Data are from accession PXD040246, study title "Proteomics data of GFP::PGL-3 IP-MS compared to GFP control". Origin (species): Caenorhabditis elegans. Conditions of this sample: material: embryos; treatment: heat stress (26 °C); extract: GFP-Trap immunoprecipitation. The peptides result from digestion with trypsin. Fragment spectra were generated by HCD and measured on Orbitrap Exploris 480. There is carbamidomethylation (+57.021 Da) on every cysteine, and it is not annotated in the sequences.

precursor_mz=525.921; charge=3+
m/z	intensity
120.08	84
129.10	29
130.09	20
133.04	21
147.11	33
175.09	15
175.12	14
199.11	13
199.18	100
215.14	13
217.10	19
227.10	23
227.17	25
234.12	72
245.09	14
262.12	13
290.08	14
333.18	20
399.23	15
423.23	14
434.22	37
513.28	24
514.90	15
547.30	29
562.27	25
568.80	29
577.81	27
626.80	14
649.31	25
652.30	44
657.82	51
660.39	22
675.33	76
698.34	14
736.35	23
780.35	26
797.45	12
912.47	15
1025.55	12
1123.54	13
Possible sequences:
* NFCELDHLITGEK | 99%
Modifications: only the fixed ones | Molecular formula: C68H106N18O23S | Calculated monoisotopic mass: 1574.7399 Da | Backbone bonds with an ion: 10 of 12 | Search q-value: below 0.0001 | Source protein: RNA-directed RNA polymerase (rrf-1, G5ECM1) | Organism: Caenorhabditis elegans | Residues the ladder does not order: N1-F2, G11-E12
Fragment matches: F immonium at 120.08, y1-H2O at 129.10, y1-NH3 at 130.09, C(cam) immonium at 133.04, y1 at 147.11, int LI-CO at 199.18, int IT at 215.14, int LI at 227.17, a2 at 234.12, b2-NH3 at 245.09, b2 at 262.12, int CE at 290.08, y3 at 333.18, y7^2 at 399.23, y4 at 434.22, y9^2 at 513.28, y5 at 547.30, y10-H2O^2 at 568.80, y10^2 at 577.81, y11-NH3^2 at 649.31, y11^2 at 657.82, y6 at 660.39, y7 at 797.45, y8 at 912.47, y9 at 1025.55